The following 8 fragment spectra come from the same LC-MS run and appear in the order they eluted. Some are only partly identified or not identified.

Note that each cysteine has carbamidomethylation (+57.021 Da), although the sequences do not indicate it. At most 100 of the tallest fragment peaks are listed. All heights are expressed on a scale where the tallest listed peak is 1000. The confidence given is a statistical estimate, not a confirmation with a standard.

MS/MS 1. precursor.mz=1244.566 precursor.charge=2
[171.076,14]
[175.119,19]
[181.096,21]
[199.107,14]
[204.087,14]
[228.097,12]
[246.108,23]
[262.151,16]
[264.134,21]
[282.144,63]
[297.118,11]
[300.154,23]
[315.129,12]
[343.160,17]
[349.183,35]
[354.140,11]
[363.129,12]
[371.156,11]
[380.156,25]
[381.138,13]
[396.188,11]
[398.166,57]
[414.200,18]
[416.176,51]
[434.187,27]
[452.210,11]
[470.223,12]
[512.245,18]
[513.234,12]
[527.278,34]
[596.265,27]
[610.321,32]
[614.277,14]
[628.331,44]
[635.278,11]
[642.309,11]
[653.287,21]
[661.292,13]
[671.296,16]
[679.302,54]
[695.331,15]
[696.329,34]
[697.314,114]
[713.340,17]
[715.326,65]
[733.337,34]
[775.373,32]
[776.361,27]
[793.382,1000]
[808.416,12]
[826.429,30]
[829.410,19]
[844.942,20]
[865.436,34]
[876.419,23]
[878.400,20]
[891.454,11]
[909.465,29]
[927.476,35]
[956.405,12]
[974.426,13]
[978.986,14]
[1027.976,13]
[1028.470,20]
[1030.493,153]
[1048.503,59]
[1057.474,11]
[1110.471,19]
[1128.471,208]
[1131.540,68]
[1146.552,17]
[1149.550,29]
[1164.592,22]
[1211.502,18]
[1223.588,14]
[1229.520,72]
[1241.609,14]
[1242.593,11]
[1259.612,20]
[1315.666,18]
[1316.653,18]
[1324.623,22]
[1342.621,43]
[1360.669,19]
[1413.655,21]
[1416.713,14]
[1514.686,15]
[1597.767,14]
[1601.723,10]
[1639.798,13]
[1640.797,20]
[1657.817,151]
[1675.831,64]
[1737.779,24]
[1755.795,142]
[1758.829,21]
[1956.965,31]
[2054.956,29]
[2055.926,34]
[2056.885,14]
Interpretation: SGTSTPTTPGSTAITPGT[+79.9663]PPSYSSR (99%)
Molecular formula: C101H163N28O43P
Bond coverage: 13 of 24
Annotated peaks: 175.119 -> y1, 262.151 -> y2, 349.183 -> y3, 512.245 -> y4, 696.329 -> y6, 793.382 -> y7, 1128.471 -> y10, 1229.520 -> y11, 1514.686 -> y14, 1601.723 -> y15, 1755.795 -> y17, 878.400 -> y17++, 2054.956 -> y20, 1027.976 -> y20++, 246.108 -> b3, 434.187 -> b5, 733.337 -> b8, 1259.612 -> b14, 1360.669 -> b15, 679.302 -> y6-NH3, 775.373 -> y7-H2O, 776.361 -> y7-NH3, 876.419 -> y8-H3PO4, 1030.493 -> y10-H3PO4, 1110.471 -> y10-H2O, 1131.540 -> y11-H3PO4, 1211.502 -> y11-H2O, 1315.666 -> y13-H3PO4, 1416.713 -> y14-H3PO4, 1657.817 -> y17-H3PO4, 1737.779 -> y17-H2O, 829.410 -> y17-H3PO4++, 1956.965 -> y20-H3PO4, 978.986 -> y20-H3PO4++, 228.097 -> b3-H2O, 315.129 -> b4-H2O, 416.176 -> b5-H2O, 513.234 -> b6-H2O, 614.277 -> b7-H2O, 715.326 -> b8-H2O, 1057.474 -> b12-H2O, 1241.609 -> b14-H2O, 1597.767 -> b18-H3PO4, 181.096 -> TP-H2O internal, 199.107 -> TP internal, 264.134 -> PPS-H2O internal, 282.144 -> PPS internal, 300.154 -> TPT internal, 343.160 -> TPGS internal, 414.200 -> PGSTA internal, 1028.470 -> y20++ iso1

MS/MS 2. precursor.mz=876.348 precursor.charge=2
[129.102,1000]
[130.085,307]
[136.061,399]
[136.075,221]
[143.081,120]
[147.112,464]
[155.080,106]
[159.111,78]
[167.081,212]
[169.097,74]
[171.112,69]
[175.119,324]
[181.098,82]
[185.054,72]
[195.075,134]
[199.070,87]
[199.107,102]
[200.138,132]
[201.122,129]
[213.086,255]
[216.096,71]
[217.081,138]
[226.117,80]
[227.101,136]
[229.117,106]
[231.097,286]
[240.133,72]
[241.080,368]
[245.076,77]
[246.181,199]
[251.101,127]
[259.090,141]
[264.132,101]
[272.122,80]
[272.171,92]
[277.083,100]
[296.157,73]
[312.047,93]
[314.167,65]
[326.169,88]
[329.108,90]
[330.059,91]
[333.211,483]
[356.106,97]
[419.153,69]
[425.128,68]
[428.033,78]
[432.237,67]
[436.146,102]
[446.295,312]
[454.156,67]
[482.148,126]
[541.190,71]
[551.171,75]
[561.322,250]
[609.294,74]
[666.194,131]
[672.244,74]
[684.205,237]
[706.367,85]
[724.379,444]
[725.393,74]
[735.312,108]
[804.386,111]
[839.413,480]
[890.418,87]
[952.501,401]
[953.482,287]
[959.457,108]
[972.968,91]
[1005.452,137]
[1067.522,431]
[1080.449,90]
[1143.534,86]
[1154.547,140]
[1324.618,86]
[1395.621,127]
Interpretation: EEDS[+79.9663]GSDLDYDLSVK (98%)
Molecular formula: C69H107N16O35P
Bond coverage: 11 of 14
From protein: Shroom family member 2 (SHROOM2, F7HNU4)
Annotated peaks: 147.112 -> y1, 246.181 -> y2, 333.211 -> y3, 446.295 -> y4, 561.322 -> y5, 724.379 -> y6, 839.413 -> y7, 952.501 -> y8, 1067.522 -> y9, 1154.547 -> y10, 259.090 -> b2, 129.102 -> y1-H2O, 130.085 -> y1-NH3, 706.367 -> y6-H2O, 1395.621 -> y13-H3PO4, 241.080 -> b2-H2O, 356.106 -> b3-H2O, 231.097 -> a2, 201.122 -> LS internal, 217.081 -> ED-CO internal, 229.117 -> DL internal, 245.076 -> ED internal, 136.075 -> Y immonium

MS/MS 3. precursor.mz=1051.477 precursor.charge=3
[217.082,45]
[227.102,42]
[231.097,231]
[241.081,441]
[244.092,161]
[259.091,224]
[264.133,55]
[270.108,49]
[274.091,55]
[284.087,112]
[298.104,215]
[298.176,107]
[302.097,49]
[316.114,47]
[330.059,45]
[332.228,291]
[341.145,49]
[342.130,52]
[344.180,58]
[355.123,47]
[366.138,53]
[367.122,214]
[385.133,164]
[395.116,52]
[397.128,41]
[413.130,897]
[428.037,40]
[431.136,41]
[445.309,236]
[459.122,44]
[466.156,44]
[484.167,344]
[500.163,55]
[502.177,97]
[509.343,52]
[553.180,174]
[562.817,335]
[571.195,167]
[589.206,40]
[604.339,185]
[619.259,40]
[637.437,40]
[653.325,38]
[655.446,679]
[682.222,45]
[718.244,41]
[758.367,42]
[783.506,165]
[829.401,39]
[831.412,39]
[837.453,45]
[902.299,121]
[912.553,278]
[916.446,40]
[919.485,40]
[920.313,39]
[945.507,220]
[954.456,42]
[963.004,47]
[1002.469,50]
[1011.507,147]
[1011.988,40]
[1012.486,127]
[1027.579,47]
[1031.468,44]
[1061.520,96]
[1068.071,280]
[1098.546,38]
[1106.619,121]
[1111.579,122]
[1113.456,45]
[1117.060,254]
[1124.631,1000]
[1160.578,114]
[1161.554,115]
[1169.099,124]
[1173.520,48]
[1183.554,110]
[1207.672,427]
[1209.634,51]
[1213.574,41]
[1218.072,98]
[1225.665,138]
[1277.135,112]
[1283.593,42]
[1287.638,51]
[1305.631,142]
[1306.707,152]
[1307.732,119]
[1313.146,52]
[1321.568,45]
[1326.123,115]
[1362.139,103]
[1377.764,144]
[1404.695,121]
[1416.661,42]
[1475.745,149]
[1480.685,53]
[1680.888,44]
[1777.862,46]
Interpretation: EEGDASEDSPLSSASSQAVT[+79.9663]PDEQPILGKK (99%)
Molecular formula: C127H207N34O57P
Bond coverage: 20 of 29
Annotated peaks: 332.228 -> y3, 445.309 -> y4, 655.446 -> y6, 783.506 -> y7, 912.553 -> y8, 1027.579 -> y9, 1124.631 -> y10, 562.817 -> y10++, 1305.631 -> y11, 653.325 -> y11++, 1404.695 -> y12, 1475.745 -> y13, 1777.862 -> y16, 1011.988 -> y19++, 1117.060 -> y21++, 1160.578 -> y22++, 1218.072 -> y23++, 1326.123 -> y25++, 259.091 -> b2, 316.114 -> b3, 431.136 -> b4, 502.177 -> b5, 589.206 -> b6, 718.244 -> b7, 920.313 -> b9, 1106.619 -> y10-H2O, 1207.672 -> y11-H3PO4, 1287.638 -> y11-H2O, 604.339 -> y11-H3PO4++, 1377.764 -> y13-H3PO4, 916.446 -> y17-NH3++, 919.485 -> y18-H3PO4++, 963.004 -> y19-H3PO4++, 1068.071 -> y21-H3PO4++, 1111.579 -> y22-H3PO4++, 1169.099 -> y23-H3PO4++, 1277.135 -> y25-H3PO4++, 241.081 -> b2-H2O, 298.104 -> b3-H2O, 413.130 -> b4-H2O, 484.167 -> b5-H2O, 571.195 -> b6-H2O, 902.299 -> b9-H2O, 231.097 -> a2, 217.082 -> SE internal, 244.092 -> GDA internal, 284.087 -> EGD-H2O internal, 298.176 -> SPL internal, 302.097 -> EGD internal, 342.130 -> PDE internal, 509.343 -> PILGK internal

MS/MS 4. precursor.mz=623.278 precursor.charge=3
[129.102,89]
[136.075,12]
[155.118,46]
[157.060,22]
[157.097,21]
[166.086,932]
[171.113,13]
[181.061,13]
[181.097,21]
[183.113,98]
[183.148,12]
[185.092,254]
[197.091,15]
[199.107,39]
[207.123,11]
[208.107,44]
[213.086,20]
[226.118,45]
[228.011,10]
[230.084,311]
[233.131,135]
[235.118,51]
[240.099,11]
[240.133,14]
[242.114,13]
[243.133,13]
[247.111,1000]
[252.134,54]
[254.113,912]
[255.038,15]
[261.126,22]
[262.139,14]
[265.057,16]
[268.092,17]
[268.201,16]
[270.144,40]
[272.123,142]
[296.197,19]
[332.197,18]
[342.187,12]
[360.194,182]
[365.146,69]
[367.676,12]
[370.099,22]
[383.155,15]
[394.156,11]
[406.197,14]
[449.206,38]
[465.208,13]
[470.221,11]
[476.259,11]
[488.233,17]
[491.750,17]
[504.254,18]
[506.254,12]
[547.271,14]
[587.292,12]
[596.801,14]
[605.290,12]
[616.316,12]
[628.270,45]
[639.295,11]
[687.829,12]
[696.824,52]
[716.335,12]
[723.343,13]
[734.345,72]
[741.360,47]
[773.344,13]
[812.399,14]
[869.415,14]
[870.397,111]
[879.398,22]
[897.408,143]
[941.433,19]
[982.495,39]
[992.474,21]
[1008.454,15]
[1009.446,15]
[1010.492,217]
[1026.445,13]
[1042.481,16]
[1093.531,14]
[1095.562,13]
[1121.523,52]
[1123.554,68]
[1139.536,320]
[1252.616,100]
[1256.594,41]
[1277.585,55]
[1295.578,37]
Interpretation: VM[+15.9949]IPTAPHTEYIESS[+79.9663]P (85%)
Molecular formula: C79H123N18O30PS
Bond coverage: 5 of 15
Annotated peaks: 370.099 -> y3, 247.111 -> b2, 360.194 -> b3, 1093.531 -> b10, 547.271 -> b10++, 1256.594 -> b11, 185.092 -> y2-H3PO4, 265.057 -> y2-H2O, 272.123 -> y3-H3PO4, 183.113 -> b2-CH4SO, 296.197 -> b3-CH4SO, 342.187 -> b3-H2O, 332.197 -> a3, 252.134 -> PTA-H2O internal, 270.144 -> PTA internal, 406.197 -> EYI internal, 465.208 -> PHTE internal, 504.254 -> PTAPH internal, 628.270 -> PHTEY internal, 136.075 -> Y immonium

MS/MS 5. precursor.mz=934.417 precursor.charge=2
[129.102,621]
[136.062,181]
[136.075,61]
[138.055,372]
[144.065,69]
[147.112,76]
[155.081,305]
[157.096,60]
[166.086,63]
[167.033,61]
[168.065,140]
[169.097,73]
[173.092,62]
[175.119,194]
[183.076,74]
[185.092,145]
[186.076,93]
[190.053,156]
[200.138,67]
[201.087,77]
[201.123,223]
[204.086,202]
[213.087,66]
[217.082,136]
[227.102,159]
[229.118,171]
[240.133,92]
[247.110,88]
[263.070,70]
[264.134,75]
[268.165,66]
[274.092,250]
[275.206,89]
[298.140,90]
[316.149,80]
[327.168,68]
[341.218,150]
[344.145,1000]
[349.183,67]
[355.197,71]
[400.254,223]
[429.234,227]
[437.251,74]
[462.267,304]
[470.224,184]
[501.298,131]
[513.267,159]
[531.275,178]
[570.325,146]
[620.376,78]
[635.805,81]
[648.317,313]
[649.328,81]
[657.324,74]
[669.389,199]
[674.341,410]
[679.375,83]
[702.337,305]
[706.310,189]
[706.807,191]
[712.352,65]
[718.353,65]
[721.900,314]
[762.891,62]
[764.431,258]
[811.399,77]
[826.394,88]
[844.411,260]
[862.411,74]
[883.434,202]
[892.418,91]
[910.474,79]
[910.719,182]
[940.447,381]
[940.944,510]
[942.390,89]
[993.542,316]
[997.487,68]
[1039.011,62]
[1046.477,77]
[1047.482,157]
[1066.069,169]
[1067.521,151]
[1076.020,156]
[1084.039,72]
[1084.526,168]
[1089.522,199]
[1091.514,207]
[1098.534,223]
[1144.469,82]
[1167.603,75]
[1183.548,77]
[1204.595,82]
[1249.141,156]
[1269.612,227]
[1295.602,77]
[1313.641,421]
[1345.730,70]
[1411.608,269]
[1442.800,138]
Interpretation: IDDIPGLSDTS[+79.9663]PDLSSR (80%); IDDIPGLSDT[+79.9663]SPDLSSR (15%)
Annotated peaks, assuming the first: 175.119 -> y1, 349.183 -> y3, 462.267 -> y4, 674.341 -> y6, 942.390 -> y8, 1411.608 -> y13, 706.310 -> y13++, 229.118 -> b2, 344.145 -> b3, 657.324 -> y6-NH3, 844.411 -> y8-H3PO4, 1046.477 -> y10-H3PO4, 1313.641 -> y13-H3PO4, 201.123 -> a2, 316.149 -> a3, 268.165 -> IPG internal, 355.197 -> PGLS internal, 470.224 -> PGLSD internal, 706.807 -> y13++ iso1

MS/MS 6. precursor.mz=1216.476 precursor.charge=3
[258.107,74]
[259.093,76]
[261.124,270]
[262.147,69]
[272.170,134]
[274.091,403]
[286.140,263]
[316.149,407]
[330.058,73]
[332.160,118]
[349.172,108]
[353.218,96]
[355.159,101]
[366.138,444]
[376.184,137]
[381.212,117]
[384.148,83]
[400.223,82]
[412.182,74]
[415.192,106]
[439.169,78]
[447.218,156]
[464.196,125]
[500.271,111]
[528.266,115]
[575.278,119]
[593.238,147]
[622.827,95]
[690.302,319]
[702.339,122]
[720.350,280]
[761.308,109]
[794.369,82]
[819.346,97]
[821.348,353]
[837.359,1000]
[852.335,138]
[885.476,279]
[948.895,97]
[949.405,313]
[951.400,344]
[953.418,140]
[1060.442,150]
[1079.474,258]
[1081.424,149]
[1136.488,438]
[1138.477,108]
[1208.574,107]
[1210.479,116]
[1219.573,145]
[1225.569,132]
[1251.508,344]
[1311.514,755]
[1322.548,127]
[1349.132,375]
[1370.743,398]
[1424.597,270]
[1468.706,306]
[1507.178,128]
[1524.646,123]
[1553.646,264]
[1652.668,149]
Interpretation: EGVIEPDTDS[+79.9663]PQEMGDENAEITEEMMDQANDK (80%); EGVIEPDT[+79.9663]DSPQEMGDENAEITEEMMDQANDK (10%)
Annotated peaks, assuming the first: 376.184 -> y3, 447.218 -> y4, 575.278 -> y5, 690.302 -> y6, 821.348 -> y7, 1081.424 -> y9, 1210.479 -> y10, 1311.514 -> y11, 1424.597 -> y12, 1553.646 -> y13, 286.140 -> b3, 528.266 -> b5, 381.212 -> b4-H2O, 500.271 -> a5, 355.159 -> PQE internal

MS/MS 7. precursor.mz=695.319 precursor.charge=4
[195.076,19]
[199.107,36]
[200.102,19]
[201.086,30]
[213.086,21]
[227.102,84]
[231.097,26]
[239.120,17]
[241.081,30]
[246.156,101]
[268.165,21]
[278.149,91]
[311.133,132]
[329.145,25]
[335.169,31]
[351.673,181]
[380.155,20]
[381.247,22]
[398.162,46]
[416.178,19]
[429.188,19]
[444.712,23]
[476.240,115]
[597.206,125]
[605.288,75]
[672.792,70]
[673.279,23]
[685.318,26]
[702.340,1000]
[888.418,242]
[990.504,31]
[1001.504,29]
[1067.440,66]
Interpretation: EAQSPS[+79.9663]PPHPVSMGPPTLWPETEAR (65%); EAQSPSPPHPVS[+79.9663]MGPPTLWPETEAR (15%); EAQS[+79.9663]PSPPHPVSMGPPTLWPETEAR (5%)
From protein: Microtubule-associated protein 1A (MAP1A, H9Z8Z8)
Annotated peaks, assuming the first: 246.156 -> y2, 476.240 -> y4, 605.288 -> y5, 702.340 -> y6, 351.673 -> y6++, 888.418 -> y7, 444.712 -> y7++, 1001.504 -> y8, 201.086 -> b2, 329.145 -> b3, 416.178 -> b4, 685.318 -> y6-NH3, 311.133 -> b3-H2O, 398.162 -> b4-H2O, 199.107 -> PT internal, 200.102 -> AQ internal, 213.086 -> ET-H2O internal, 227.102 -> PE internal, 231.097 -> ET internal

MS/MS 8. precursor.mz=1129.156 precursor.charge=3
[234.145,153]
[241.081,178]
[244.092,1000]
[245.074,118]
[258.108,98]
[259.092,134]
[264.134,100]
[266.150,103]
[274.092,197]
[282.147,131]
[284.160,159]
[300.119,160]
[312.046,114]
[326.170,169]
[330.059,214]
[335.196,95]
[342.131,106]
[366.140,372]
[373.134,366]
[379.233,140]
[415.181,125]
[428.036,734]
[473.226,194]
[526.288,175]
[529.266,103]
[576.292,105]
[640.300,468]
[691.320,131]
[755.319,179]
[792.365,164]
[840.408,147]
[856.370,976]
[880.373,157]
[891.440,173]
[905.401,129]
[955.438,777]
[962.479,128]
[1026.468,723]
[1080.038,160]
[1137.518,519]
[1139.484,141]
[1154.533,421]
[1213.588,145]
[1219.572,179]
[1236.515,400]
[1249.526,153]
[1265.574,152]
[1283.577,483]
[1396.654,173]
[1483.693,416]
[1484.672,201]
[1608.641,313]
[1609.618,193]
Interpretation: DQEPTTDM[+15.9949]S[+79.9663]KQDSFPVSLEQAVTDSAM[+15.9949]TSK (30%); DQEPTTDM[+15.9949]SKQDS[+79.9663]FPVSLEQAVTDSAM[+15.9949]TSK (25%); DQEPTT[+79.9663]DM[+15.9949]SKQDSFPVSLEQAVTDSAM[+15.9949]TSK (15%); DQEPT[+79.9663]TDM[+15.9949]SKQDSFPVSLEQAVTDSAM[+15.9949]TSK (15%)
Annotated peaks, assuming the first: 234.145 -> y2, 335.196 -> y3, 640.300 -> y6, 755.319 -> y7, 856.370 -> y8, 955.438 -> y9, 1026.468 -> y10, 1154.533 -> y11, 1283.577 -> y12, 1396.654 -> y13, 1483.693 -> y14, 840.408 -> y16++, 244.092 -> b2, 373.134 -> b3, 691.320 -> y7-CH4SO, 891.440 -> y9-CH4SO, 962.479 -> y10-CH4SO, 1219.572 -> y12-CH4SO, 1265.574 -> y12-H2O, 1608.641 -> b14-H3PO4, 258.108 -> QE internal, 266.150 -> PVS-H2O internal, 284.160 -> PVS internal, 415.181 -> PTTD internal, 526.288 -> PVSLE internal

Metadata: The study's record names Macaca mulatta and Rattus norvegicus. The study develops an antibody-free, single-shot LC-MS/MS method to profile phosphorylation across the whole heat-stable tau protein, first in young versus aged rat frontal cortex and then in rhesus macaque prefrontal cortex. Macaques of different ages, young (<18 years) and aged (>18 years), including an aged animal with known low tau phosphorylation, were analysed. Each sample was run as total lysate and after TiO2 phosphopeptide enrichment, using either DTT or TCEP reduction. Experimental condition: material: dorsolateral prefrontal cortex; time: 15.5 years of age; age group: young; extract: heat-stable fraction, TiO2 phosphopeptide enrichment. Protease for the digest: trypsin. Which instrument? Q Exactive.